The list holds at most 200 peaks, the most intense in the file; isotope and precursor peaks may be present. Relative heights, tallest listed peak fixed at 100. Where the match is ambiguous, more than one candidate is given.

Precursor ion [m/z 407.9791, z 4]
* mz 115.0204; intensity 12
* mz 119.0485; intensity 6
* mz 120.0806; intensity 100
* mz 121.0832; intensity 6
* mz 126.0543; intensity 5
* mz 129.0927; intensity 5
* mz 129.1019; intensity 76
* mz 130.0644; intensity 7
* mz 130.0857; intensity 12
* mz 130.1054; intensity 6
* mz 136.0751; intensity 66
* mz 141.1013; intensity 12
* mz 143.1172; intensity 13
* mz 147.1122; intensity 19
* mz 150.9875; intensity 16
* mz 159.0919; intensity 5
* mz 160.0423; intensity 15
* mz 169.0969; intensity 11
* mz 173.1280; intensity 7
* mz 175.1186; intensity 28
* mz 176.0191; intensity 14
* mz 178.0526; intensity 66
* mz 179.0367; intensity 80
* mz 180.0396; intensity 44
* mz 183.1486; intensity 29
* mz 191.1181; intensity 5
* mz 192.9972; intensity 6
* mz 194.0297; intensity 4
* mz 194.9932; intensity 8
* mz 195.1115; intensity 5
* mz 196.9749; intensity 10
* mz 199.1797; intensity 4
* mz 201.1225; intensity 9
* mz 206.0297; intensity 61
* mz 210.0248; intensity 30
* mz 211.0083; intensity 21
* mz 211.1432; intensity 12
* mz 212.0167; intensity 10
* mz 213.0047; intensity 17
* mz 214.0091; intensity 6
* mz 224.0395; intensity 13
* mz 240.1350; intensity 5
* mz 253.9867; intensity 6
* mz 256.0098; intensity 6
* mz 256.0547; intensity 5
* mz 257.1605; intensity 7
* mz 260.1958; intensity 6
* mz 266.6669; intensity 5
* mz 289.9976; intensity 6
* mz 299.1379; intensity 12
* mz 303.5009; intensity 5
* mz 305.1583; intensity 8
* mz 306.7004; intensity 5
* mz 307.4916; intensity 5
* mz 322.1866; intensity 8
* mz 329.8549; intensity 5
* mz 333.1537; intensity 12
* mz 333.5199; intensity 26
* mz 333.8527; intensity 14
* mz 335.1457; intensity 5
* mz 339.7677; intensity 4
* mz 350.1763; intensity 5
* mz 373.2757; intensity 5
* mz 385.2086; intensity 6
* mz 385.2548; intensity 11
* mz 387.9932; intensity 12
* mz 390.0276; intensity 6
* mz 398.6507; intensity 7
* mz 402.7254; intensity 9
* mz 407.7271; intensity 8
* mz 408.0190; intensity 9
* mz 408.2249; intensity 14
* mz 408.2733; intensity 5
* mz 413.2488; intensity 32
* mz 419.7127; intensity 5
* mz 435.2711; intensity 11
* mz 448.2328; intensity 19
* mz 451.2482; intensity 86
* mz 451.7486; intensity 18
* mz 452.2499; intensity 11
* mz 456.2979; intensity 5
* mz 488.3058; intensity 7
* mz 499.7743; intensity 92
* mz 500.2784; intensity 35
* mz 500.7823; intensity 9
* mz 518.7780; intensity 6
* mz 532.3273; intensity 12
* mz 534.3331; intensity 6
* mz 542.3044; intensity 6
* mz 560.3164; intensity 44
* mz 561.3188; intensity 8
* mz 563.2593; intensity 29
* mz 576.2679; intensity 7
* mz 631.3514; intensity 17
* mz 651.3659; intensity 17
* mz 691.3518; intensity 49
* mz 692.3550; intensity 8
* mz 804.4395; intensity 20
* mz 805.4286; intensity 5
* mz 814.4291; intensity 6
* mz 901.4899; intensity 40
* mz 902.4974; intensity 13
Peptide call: KVGGAFAPPLKDLC(+57.02)R
Assignment confidence: 0.99
Modified residues: carbamidomethylation on C14
Chemical formula: C73H121N21O19S
Monoisotopic mass: 1627.8868 Da
Cleavages seen: 10 of 14
Protein match: Chromodomain-helicase-DNA-binding protein 9 (Chd9, Q8BYH8)
Taxon: Mus musculus
Residues the ladder does not order: K1-A5
Peak identities: immonium F = 120.0806; immonium F isotope = 121.0832; y1 = 175.1186; b2-NH3 = 211.1432; internal-GGAF = 333.1537; y8+++ = 333.5199; y8+++ isotope = 333.8527; y2 = 335.1457; a5 = 385.2548; y6++ = 402.7254; b5 = 413.2488; y3 = 448.2328; y7++ = 451.2482; y7++ isotope = 451.7486; y7++ 2nd isotope = 452.2499; y8++ = 499.7743; y8++ isotope = 500.2784; y8++ 2nd isotope = 500.7823; a6 = 532.3273; b6-H2O = 542.3044; b6 = 560.3164; b6 isotope = 561.3188; y4 = 563.2593; b7 = 631.3514; y5 = 691.3518; y5 isotope = 692.3550; y6 = 804.4395; y7 = 901.4899; y7 isotope = 902.4974

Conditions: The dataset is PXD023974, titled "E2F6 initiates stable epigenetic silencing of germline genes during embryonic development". The material is from Mus musculus. The sample: strain: E14TG2a embryonic stem cells; material: nuclear extract; genotype: control (no tagged E2F6); treatment: anti-HA immunoprecipitation. Mass spectrometer: Q Exactive Plus.